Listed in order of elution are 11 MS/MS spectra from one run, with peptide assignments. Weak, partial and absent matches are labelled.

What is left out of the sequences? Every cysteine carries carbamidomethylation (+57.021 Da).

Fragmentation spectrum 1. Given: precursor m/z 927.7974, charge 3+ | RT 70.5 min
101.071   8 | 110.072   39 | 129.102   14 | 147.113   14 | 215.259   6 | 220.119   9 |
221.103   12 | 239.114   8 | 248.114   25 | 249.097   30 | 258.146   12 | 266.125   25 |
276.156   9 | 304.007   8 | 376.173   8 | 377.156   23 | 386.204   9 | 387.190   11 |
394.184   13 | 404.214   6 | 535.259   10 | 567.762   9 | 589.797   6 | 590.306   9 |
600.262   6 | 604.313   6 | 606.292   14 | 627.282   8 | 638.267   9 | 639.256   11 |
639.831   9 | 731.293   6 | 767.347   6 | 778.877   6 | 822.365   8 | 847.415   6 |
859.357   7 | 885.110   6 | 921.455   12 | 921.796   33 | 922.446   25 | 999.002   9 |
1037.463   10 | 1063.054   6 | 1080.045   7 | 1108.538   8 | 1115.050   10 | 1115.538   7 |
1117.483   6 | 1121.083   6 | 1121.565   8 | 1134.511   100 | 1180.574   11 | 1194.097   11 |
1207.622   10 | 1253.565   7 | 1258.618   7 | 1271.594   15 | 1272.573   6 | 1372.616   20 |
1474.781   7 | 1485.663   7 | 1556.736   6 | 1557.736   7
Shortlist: {"QHQFDKVELVAITHPSQSEAMQEK selected as M+1": "99%"}
Mods: none | Intensity explained: 80% | Protein match: Serine--tRNA ligase (serS, A0AAI8MNJ8) | Measured neutral mass: 2780.370 Da (M+1 peak)
Ion assignments:
* 101.07 = a1
* 110.07 = H immonium
* 129.10 = y1-H2O
* 147.11 = y1
* 221.10 = int. TH-H2O
* 239.11 = int. TH
* 248.11 = b2-H2O
* 249.10 = b2-NH3
* 258.15 = y2-H2O
* 266.13 = b2
* 276.16 = y2
* 376.17 = b3-H2O
* 377.16 = b3-NH3
* 386.20 = y3-H2O
* 387.19 = y3-NH3
* 394.18 = b3
* 404.21 = y3
* 535.26 = y4
* 567.76 = y10++
* 600.26 = int. PSQSEA
* 604.31 = b10-NH3++
* 606.29 = y5
* 627.28 = y11-H2O++
* 638.27 = b5-H2O
* 639.26 = b5-NH3
* 639.83 = b11-NH3++
* 767.35 = b6-NH3
* 778.88 = y14++
* 822.37 = y7
* 921.46 = parent-H2O+++
* 921.80 = parent-NH3+++
* 999.00 = y18++
* 1037.46 = y9
* 1063.05 = y19++
* 1108.54 = b9-NH3
* 1115.05 = b20-NH3++
* 1117.48 = y10-NH3
* 1134.51 = y10
* 1180.57 = b21-NH3++
* 1194.10 = y21++
* 1207.62 = b10-NH3
* 1253.57 = y11-H2O
* 1372.62 = y12
* 1556.74 = y14
* 1557.74 = y14 isotope

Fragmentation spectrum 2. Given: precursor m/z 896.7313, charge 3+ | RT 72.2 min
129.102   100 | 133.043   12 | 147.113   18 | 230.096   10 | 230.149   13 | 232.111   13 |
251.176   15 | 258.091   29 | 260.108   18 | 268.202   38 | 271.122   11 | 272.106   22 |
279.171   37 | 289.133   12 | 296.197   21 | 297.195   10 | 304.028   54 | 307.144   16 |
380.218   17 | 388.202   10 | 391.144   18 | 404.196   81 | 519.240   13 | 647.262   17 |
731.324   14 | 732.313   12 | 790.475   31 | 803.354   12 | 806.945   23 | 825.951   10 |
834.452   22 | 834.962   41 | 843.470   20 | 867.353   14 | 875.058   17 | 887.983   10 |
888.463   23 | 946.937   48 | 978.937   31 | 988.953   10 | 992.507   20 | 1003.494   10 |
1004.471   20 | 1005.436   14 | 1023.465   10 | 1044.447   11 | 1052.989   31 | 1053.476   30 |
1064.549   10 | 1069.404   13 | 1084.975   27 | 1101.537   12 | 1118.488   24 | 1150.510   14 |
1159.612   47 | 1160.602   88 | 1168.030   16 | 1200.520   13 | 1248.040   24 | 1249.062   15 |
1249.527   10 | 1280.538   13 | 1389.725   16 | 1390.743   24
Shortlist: {"KCVMPDTRPGITFDSDGVCM(ox)PCK selected as M+1": "90%"}
Mods: oxidation on M20 | Intensity explained: 32% | Measured neutral mass: 2687.172 Da (M+1 peak)
Ion assignments:
* 129.10 = y1-H2O
* 133.04 = C(cam) immonium
* 147.11 = y1
* 271.12 = b2-H2O
* 272.11 = b2-NH3
* 289.13 = b2
* 307.14 = y2
* 388.20 = b3
* 404.20 = y3
* 519.24 = b4
* 647.26 = y5-CH4SO
* 731.32 = b6
* 803.35 = y7-CH4SO
* 867.35 = y7
* 946.94 = y17-CH4SO++
* 978.94 = y17++
* 1069.40 = y9
* 1084.98 = y19++

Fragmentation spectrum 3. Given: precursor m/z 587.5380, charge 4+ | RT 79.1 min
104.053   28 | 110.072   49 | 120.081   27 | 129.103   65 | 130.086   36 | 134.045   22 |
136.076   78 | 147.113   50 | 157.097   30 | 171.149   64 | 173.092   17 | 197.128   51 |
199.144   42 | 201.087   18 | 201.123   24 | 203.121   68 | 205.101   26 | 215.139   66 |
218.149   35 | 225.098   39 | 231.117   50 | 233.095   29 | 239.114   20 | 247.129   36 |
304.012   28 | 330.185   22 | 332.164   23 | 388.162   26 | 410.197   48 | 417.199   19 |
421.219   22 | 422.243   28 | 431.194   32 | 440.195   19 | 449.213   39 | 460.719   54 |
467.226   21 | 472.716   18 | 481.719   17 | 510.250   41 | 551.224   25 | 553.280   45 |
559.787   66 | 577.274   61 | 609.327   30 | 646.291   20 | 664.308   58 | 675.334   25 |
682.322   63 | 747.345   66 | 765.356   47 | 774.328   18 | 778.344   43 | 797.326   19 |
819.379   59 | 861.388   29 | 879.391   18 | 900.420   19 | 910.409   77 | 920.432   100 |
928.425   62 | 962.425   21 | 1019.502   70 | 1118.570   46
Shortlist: {"EISHQSNTTMVVVTHEMGFAK selected as M+1": "99%"}
Mods: none | Intensity explained: 66% | Protein match: Probable ABC transporter ATP-binding protein PEB1C (glnQ, A0AAI8QGY6) | Measured neutral mass: 2346.123 Da (M+1 peak)
Ion assignments:
* 104.05 = M immonium
* 110.07 = H immonium
* 120.08 = F immonium
* 129.10 = y1-H2O
* 130.09 = y1-NH3
* 147.11 = y1
* 171.15 = int. VV-CO
* 199.14 = int. VV
* 201.12 = y2-NH3
* 203.12 = int. MV-CO
* 205.10 = int. TM-CO
* 215.14 = a2
* 218.15 = y2
* 225.10 = int. SH
* 231.12 = int. MV
* 233.10 = int. TM
* 239.11 = int. TH
* 330.19 = int. MVV
* 332.16 = int. TMV
* 410.20 = y7++
* 422.24 = y4
* 440.20 = b8-H2O++
* 449.21 = b8++
* 460.72 = y8++
* 467.23 = b4
* 510.25 = y9++
* 553.28 = y5
* 559.79 = y10++
* 577.27 = b5-H2O
* 609.33 = y11++
* 664.31 = b12++
* 682.32 = b6
* 778.34 = b7-H2O
* 819.38 = y7
* 879.39 = b8-H2O
* 920.43 = y8
* 1019.50 = y9
* 1118.57 = y10

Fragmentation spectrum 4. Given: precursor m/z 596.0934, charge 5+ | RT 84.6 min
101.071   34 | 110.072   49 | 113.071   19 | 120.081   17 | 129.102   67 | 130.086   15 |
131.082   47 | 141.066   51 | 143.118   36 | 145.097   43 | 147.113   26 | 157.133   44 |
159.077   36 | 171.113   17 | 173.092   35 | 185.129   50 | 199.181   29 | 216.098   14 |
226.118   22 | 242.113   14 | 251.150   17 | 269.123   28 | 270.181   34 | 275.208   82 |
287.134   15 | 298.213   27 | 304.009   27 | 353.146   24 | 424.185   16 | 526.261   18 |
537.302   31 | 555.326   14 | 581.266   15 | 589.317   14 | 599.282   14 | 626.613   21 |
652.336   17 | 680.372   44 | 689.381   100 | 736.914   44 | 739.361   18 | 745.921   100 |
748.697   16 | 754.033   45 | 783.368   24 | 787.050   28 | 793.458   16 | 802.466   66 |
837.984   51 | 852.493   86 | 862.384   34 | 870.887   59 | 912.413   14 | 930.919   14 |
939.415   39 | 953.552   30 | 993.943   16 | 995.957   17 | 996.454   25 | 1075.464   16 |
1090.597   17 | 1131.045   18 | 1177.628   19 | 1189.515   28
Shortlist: {"GTQSATAVGLVLHGAGQHTNYEMDFDKK selected as M+1": "99%"}
Mods: none | Intensity explained: 44% | Protein match: Cell division protein FtsA (ftsA, A0ABN0B8A8) | Measured neutral mass: 2975.431 Da (M+1 peak)
Ion assignments:
* 101.07 = Q immonium
* 110.07 = H immonium
* 120.08 = F immonium
* 129.10 = y1-H2O
* 130.09 = y1-NH3
* 131.08 = a2
* 141.07 = b2-H2O
* 147.11 = y1
* 159.08 = b2
* 269.12 = b3-H2O
* 270.18 = int. VGL
* 275.21 = y2
* 287.13 = b3
* 537.30 = y4
* 599.28 = b7-H2O
* 626.61 = y16+++
* 652.34 = y5
* 754.03 = y20+++
* 783.37 = y6
* 787.05 = y21+++
* 862.38 = y15-NH3++
* 870.89 = y15++
* 912.41 = y7
* 939.42 = y16++
* 995.96 = y17++
* 996.45 = y17++ isotope
* 1075.46 = y8
* 1189.52 = y9

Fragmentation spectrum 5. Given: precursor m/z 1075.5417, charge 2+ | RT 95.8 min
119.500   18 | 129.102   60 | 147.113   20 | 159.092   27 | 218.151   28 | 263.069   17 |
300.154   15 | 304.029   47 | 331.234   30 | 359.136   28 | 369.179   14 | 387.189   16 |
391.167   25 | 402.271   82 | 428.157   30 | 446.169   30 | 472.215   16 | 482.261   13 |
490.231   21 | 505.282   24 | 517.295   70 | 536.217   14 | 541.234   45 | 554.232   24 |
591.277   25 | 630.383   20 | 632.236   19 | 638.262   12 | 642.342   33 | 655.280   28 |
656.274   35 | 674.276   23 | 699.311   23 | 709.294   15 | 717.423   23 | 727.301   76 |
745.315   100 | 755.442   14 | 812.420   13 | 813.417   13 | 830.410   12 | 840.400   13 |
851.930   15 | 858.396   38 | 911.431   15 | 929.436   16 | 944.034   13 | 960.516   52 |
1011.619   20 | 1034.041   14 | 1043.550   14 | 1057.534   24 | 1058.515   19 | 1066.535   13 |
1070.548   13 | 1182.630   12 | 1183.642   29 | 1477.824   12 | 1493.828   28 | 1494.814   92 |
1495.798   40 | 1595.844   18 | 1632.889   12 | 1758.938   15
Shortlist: {"M(ox)DKYTPTIIEQ(deam)GIHGMIGK selected as M+1": "75%"}
Measured neutral mass: 2149.069 Da (M+1 peak)
Ion assignments:
* 129.10 = y1-H2O
* 147.11 = y1
* 263.07 = b2
* 391.17 = b3
* 490.23 = b4-CH4SO
* 505.28 = y5
* 536.22 = b4-H2O
* 554.23 = b4
* 591.28 = b5-CH4SO
* 638.26 = b5-NH3
* 642.34 = y6
* 655.28 = b5
* 755.44 = y7
* 1066.54 = parent-NH3++
* 1070.55 = y10
* 1183.64 = y11
* 1494.81 = y14
* 1595.84 = y15
* 1758.94 = y16

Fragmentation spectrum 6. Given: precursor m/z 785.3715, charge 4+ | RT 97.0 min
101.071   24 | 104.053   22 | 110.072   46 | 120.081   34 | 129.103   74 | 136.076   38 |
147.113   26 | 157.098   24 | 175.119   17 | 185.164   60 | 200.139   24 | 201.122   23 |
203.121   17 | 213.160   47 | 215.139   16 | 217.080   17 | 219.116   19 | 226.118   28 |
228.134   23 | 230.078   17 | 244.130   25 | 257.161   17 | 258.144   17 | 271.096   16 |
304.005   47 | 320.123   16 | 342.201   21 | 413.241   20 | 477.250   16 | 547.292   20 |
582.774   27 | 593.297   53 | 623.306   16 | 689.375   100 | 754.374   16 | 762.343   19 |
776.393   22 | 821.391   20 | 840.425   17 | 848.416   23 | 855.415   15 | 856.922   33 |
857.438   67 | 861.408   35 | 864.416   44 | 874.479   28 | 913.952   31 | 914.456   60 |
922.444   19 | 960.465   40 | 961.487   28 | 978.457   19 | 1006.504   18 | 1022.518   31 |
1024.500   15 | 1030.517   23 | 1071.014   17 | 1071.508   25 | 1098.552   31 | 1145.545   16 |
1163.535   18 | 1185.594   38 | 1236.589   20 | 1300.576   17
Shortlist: {"KDFGVGTDTGNAM(ox)VSDNVDVHIELEAMQK selected as M+2": "90%"}
Mods: oxidation on M13 | Intensity explained: 39% | Protein match: YceI-like domain protein (HCBAA847_0086, A0AAI8QF86) | Measured neutral mass: 3137.457 Da (M+2 peak)
Ion assignments:
* 101.07 = Q immonium
* 104.05 = M immonium
* 110.07 = H immonium
* 120.08 = F immonium
* 129.10 = y1-H2O
* 147.11 = y1
* 226.12 = b2-H2O
* 244.13 = b2
* 257.16 = y2-H2O
* 258.14 = y2-NH3
* 320.12 = int. DFG
* 477.25 = y4
* 547.29 = b5
* 754.37 = y13-H2O++
* 848.42 = y7
* 855.42 = y15-H2O++
* 864.42 = y15++
* 913.95 = y16++
* 914.46 = y16++ isotope
* 961.49 = y8
* 978.46 = b10
* 1071.01 = y19-H2O++
* 1071.51 = y19-NH3++
* 1098.55 = y9
* 1145.55 = b12-H2O
* 1163.54 = b12

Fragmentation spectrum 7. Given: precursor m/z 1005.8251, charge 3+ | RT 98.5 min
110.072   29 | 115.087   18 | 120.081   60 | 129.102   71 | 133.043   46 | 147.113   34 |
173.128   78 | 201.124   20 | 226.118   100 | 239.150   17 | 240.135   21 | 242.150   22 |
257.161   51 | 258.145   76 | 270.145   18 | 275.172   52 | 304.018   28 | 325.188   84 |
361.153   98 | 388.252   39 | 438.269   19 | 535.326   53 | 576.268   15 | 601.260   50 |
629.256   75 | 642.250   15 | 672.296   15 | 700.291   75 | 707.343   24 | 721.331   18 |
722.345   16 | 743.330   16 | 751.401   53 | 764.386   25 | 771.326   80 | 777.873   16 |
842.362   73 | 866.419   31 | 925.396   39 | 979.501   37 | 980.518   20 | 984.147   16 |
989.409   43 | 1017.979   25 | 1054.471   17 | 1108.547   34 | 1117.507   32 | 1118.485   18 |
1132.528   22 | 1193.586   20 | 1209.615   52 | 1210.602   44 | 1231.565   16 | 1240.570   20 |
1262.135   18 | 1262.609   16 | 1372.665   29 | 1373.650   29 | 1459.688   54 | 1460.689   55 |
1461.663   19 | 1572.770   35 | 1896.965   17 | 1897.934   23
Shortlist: {"SICMHAAAM(ox)KPQVLSYTELDSEFIQK selected as M+2": "99%"}
Mods: oxidation on M9 | Intensity explained: 80% | Protein match: Elongation factor Ts (tsf, A0AAI8QG51) | Measured neutral mass: 3014.453 Da (M+2 peak)
Ion assignments:
* 110.07 = H immonium
* 120.08 = F immonium
* 129.10 = y1-H2O
* 133.04 = C(cam) immonium
* 147.11 = y1
* 173.13 = a2
* 201.12 = b2
* 226.12 = int. PQ
* 242.15 = int. IQ
* 257.16 = y2-H2O
* 258.15 = y2-NH3
* 275.17 = y2
* 325.19 = int. PQV
* 361.15 = b3
* 388.25 = y3
* 438.27 = int. PQVL
* 535.33 = y4
* 601.26 = a5
* 629.26 = b5
* 672.30 = a6
* 700.29 = b6
* 721.33 = b13++
* 743.33 = a7
* 751.40 = y6
* 771.33 = b7
* 777.87 = b14++
* 842.36 = b8
* 866.42 = y7
* 925.40 = b9-CH4SO
* 979.50 = y8
* 989.41 = b9
* 1017.98 = b18++
* 1108.55 = y9
* 1117.51 = b10
* 1209.62 = y10
* 1231.57 = b22-NH3++
* 1372.67 = y11
* 1459.69 = y12
* 1460.69 = y12 isotope
* 1572.77 = y13
* 1896.97 = y16

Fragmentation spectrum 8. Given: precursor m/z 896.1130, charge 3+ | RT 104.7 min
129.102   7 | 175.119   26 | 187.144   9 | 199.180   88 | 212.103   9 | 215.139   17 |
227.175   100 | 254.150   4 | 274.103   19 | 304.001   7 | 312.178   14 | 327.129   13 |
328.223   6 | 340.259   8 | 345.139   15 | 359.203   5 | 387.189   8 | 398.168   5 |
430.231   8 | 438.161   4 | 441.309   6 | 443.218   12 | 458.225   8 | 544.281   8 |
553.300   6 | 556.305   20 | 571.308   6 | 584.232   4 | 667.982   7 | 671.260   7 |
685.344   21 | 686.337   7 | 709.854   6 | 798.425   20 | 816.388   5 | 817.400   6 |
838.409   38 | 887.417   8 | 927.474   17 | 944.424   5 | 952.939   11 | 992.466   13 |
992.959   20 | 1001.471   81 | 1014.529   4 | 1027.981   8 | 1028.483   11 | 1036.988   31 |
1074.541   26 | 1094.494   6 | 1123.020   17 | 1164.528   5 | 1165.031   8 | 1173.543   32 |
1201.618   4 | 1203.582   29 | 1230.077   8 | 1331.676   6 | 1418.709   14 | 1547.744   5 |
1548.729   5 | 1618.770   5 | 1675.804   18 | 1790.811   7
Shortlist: {"LLITGDAPNN(deam)GAESKEFEIELMHR selected as M+1": "90%"}
Mods: deamidation on N10 | Intensity explained: 86% | Protein match: Citrate synthase (gltA, A0AAI8ML63) | Measured neutral mass: 2685.317 Da (M+1 peak)
Ion assignments:
* 175.12 = y1
* 187.14 = int. IT-CO
* 199.18 = a2
* 212.10 = int. PN
* 215.14 = int. IT
* 227.18 = b2
* 274.10 = int. TGD
* 312.18 = y2
* 327.13 = int. PNN(deam)
* 328.22 = int. LIT
* 340.26 = b3
* 345.14 = int. TGDA
* 387.19 = int. ITGD
* 398.17 = int. DAPN
* 441.31 = b4
* 443.22 = y3
* 556.31 = y4
* 584.23 = int. PNN(deam)GAE
* 685.34 = y5
* 709.85 = y11++
* 798.43 = y6
* 838.41 = y14++
* 887.42 = y15-NH3++
* 927.47 = y7
* 944.42 = y16-NH3++
* 952.94 = y16++
* 992.96 = y17-NH3++
* 1001.47 = y17++
* 1027.98 = y18-H2O++
* 1028.48 = y18-NH3++
* 1036.99 = y18++
* 1074.54 = y8
* 1094.49 = y19++
* 1123.02 = y20++
* 1164.53 = y21-H2O++
* 1165.03 = y21-NH3++
* 1173.54 = y21++
* 1203.58 = y9
* 1230.08 = y22++
* 1331.68 = y10
* 1418.71 = y11
* 1547.74 = y12
* 1675.80 = y14

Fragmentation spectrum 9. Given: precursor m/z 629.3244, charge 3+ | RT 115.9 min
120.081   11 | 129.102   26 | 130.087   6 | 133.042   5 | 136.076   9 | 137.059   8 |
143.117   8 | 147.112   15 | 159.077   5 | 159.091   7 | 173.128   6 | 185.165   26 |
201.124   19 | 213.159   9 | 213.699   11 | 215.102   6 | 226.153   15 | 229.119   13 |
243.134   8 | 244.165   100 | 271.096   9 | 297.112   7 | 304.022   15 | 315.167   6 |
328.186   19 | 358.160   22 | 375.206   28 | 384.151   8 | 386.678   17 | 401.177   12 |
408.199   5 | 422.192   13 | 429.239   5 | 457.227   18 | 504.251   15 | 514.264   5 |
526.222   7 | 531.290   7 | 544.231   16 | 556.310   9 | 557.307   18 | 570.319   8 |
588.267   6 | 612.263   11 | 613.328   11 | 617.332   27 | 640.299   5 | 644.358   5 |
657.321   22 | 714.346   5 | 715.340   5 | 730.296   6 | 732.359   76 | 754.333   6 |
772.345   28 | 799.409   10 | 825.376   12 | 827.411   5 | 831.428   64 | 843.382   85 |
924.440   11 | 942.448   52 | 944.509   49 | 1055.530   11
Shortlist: {"N(deam)GDKQLDAVLVDIEMPK": "98%"}
Mods: deamidation on N1 | Intensity explained: 78% | Protein match: histidine kinase (cheA, A0AAI8QHY6) | Measured neutral mass: 1884.951 Da
Ion assignments:
* 129.10 = y1-H2O
* 130.09 = y1-NH3
* 147.11 = y1
* 185.17 = int. VL-CO
* 201.12 = int. LD-CO
* 213.16 = int. VL
* 215.10 = int. VD
* 226.15 = y2-H2O
* 229.12 = int. LD
* 243.13 = int. IE
* 244.17 = y2
* 328.19 = int. LVD
* 358.16 = int. DIE
* 375.21 = y3
* 386.68 = b7++
* 422.19 = b8++
* 457.23 = int. VDIE
* 504.25 = y4
* 526.22 = b5-H2O
* 544.23 = b5
* 617.33 = y5
* 640.30 = b6-NH3
* 657.32 = b6
* 714.35 = y6-H2O
* 715.34 = y6-NH3
* 732.36 = y6
* 754.33 = b7-H2O
* 772.35 = b7
* 825.38 = b8-H2O
* 831.43 = y7
* 843.38 = b8
* 924.44 = b9-H2O
* 942.45 = b9
* 944.51 = y8
* 1055.53 = b10

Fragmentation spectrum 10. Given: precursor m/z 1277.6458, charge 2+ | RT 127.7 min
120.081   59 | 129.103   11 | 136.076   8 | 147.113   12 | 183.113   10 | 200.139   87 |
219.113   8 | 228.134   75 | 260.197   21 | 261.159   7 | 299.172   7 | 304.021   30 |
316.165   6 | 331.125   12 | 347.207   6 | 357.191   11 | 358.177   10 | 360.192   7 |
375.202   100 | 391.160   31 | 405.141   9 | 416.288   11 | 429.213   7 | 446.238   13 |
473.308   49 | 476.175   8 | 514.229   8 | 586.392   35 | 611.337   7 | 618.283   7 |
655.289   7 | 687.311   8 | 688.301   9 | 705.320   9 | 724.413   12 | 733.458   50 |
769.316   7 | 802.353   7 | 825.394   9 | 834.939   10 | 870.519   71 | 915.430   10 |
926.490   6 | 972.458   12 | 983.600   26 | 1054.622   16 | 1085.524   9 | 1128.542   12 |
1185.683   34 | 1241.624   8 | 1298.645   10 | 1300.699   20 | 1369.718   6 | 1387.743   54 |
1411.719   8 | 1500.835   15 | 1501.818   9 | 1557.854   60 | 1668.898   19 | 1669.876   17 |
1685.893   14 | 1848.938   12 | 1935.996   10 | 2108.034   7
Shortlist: {"NLFAGDSYQGLSDMALHFLGGVLK selected as M+1": "99%"}
Mods: none | Intensity explained: 81% | Protein match: Glutamine synthetase (glnA, A0ABN0BC61) | Measured neutral mass: 2553.277 Da (M+1 peak)
Ion assignments:
* 120.08 = F immonium
* 129.10 = y1-H2O
* 136.08 = Y immonium
* 147.11 = y1
* 200.14 = a2
* 219.11 = int. FA
* 228.13 = b2
* 260.20 = y2
* 261.16 = int. LF
* 299.17 = int. QGL
* 331.13 = int. AGDS
* 347.21 = a3
* 357.19 = b3-H2O
* 358.18 = b3-NH3
* 375.20 = b3
* 391.16 = int. FAGD
* 405.14 = int. SDMA
* 416.29 = y4
* 429.21 = b4-NH3
* 446.24 = b4
* 473.31 = y5
* 586.39 = y6
* 618.28 = b6
* 687.31 = b7-H2O
* 688.30 = b7-NH3
* 705.32 = b7
* 733.46 = y7
* 834.94 = y16-NH3++
* 870.52 = y8
* 983.60 = y9
* 1185.68 = y11
* 1300.70 = y12
* 1369.72 = y13-H2O
* 1387.74 = y13
* 1500.84 = y14
* 1557.85 = y15
* 1668.90 = y16-NH3
* 1685.89 = y16
* 1848.94 = y17
* 1936.00 = y18
* 2108.03 = y20

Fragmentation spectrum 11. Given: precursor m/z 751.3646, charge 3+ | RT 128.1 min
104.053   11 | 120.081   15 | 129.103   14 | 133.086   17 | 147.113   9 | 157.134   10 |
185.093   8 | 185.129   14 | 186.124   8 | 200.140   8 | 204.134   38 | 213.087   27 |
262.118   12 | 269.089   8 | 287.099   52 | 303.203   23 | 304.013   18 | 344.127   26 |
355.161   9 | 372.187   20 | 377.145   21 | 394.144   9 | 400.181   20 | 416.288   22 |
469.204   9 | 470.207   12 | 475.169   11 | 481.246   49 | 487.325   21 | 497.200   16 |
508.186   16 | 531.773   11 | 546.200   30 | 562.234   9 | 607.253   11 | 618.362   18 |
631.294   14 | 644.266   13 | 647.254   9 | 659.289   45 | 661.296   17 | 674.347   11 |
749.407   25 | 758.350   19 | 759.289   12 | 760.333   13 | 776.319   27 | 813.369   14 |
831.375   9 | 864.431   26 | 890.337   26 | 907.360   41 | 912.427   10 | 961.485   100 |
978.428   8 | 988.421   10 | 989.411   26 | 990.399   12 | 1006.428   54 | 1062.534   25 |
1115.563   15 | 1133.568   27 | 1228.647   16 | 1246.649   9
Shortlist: {"N(deam)GNINFDMVIATPDMMALVGK": "60%", "NGN(deam)INFDMVIATPDMMALVGK": "40%"}
The peaks do not settle the modification site.
Protein match: Large ribosomal subunit protein uL1 (rplA, A0AAI8MNV4) | Measured neutral mass: 2251.072 Da
Ion assignments for the first candidate:
* 104.05 = M immonium
* 120.08 = F immonium
* 129.10 = y1-H2O
* 147.11 = y1
* 157.13 = int. IA-CO
* 185.09 = int. PD-CO
* 185.13 = int. IA
* 186.12 = y2-H2O
* 204.13 = y2
* 213.09 = int. PD
* 262.12 = int. NF
* 269.09 = b3-H2O
* 287.10 = b3
* 303.20 = y3
* 344.13 = int. PDM
* 372.19 = a4
* 377.15 = int. NFD
* 394.14 = int. FDM
* 400.18 = b4
* 416.29 = y4
* 475.17 = int. PDMM
* 481.25 = y9++
* 487.33 = y5
* 497.20 = b5-NH3
* 508.19 = int. NFDM
* 531.77 = y10++
* 618.36 = y6
* 644.27 = b6-NH3
* 659.29 = int. PDMMAL
* 661.30 = b6
* 749.41 = y7
* 759.29 = b7-NH3
* 776.32 = b7
* 864.43 = y8
* 890.34 = b8-NH3
* 907.36 = b8
* 961.49 = y9
* 978.43 = a9
* 988.42 = b9-H2O
* 989.41 = b9-NH3
* 1006.43 = b9
* 1062.53 = y10
* 1115.56 = y11-H2O
* 1133.57 = y11
* 1228.65 = y12-H2O
* 1246.65 = y12

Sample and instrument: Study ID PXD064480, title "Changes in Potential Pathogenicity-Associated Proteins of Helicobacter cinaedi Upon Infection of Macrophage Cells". The analysed material came from Helicobacter cinaedi CCUG 18818 = ATCC BAA-847. Recorded for this sample: strain: ATCC BAA-847. Digested with trypsin. Instrument = Q Exactive HF.